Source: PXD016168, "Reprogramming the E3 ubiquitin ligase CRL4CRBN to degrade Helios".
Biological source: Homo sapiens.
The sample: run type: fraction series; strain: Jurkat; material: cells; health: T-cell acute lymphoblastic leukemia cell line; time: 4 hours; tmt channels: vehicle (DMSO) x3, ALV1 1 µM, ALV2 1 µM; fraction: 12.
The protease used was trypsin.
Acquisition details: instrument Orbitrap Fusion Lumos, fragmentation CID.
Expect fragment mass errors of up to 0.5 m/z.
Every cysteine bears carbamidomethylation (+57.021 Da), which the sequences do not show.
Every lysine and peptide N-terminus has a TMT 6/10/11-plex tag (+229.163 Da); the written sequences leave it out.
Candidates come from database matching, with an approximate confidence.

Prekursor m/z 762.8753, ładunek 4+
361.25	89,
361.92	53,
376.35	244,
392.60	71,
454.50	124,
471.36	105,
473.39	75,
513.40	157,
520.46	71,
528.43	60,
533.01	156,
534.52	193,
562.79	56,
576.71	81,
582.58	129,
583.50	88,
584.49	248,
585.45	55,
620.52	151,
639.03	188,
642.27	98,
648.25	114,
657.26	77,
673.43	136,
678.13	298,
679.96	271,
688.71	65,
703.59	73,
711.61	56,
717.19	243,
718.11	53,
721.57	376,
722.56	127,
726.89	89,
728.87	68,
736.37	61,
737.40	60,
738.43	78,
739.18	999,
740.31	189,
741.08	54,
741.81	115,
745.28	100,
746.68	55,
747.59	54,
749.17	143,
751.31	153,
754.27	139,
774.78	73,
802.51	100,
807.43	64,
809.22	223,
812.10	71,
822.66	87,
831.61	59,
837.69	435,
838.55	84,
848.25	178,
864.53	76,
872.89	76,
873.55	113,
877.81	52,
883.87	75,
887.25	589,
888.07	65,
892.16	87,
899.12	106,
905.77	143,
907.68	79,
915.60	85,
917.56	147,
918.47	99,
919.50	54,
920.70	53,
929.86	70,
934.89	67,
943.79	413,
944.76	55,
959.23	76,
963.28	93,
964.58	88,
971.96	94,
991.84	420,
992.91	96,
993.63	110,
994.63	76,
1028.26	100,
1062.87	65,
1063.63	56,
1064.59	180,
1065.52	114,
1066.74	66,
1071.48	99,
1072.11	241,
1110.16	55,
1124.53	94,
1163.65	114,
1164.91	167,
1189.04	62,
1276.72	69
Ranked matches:
1. QLLHWCGDDFDGVIVFDECHK	high, 99%
Modified residues: only the fixed ones
Formula: C131[13C]8H204N32[15N]2O39S2
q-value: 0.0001
Protein: Protein strawberry notch homolog 1 (SBNO1, A3KN83)
Protein positions: 420-440
Species: Homo sapiens
Measured neutral mass: 3047.472 Da
Residues the ladder does not order: Q1-L2, F10-D11
Peak labels:
y1+	376.35
b5++	454.50
b2+	471.36
y2+	513.40
y6++	533.01
b6++	534.52
y7++	582.58
b3+	584.49
b3+ 13C	585.45
b8++	620.52
y8++	639.03
y3+	673.43
b9++	678.13
b4-H2O+	703.59
y10++	717.19
b4+	721.57
b4+ 13C	722.56
y4+	802.51
b11++	809.22
b12++	837.69
y12++	848.25
b13++	887.25
y13++	905.77
b5+	907.68
y5+	917.56
y5+ 13C	918.47
b14++	943.79
y14++	963.28
y15++	991.84
y6+	1064.59
y6+ 13C	1065.52
y16++	1071.48
b7+ or b17++	1124.53
y7+	1163.65
y17++	1164.91
y8+	1276.72